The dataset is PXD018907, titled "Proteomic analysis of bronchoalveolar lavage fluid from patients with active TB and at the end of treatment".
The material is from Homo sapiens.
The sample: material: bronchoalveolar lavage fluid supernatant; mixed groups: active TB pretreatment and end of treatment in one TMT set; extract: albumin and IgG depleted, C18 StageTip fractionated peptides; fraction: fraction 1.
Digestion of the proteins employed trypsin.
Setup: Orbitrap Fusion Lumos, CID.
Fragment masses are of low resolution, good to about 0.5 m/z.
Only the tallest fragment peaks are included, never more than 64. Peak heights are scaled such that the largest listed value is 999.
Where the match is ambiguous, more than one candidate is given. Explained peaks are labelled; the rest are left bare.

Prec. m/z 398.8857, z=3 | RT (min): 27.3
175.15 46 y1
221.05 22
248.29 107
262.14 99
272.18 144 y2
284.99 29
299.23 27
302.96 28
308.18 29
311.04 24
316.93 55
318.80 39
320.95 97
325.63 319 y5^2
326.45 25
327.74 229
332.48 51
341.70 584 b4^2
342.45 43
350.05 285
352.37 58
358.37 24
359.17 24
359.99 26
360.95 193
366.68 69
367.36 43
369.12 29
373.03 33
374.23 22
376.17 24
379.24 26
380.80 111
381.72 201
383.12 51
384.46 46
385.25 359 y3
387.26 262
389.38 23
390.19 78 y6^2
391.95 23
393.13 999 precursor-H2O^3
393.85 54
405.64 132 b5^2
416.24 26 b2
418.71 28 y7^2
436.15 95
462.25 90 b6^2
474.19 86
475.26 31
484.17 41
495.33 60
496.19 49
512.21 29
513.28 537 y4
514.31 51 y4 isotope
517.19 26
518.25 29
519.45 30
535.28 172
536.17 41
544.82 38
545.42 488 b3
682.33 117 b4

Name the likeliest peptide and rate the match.
(tmt)-EGEHQLPR
Match probability: 99%

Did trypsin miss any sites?
It has none.

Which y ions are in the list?
y1, y2, y3, y4, y5, y6 and y7.

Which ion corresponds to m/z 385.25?
The ion observed at m/z 385.25 is y3. It represents the last 3 residues (LPR), charge 1+.

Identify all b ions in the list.
b2, b3, b4, b5 and b6.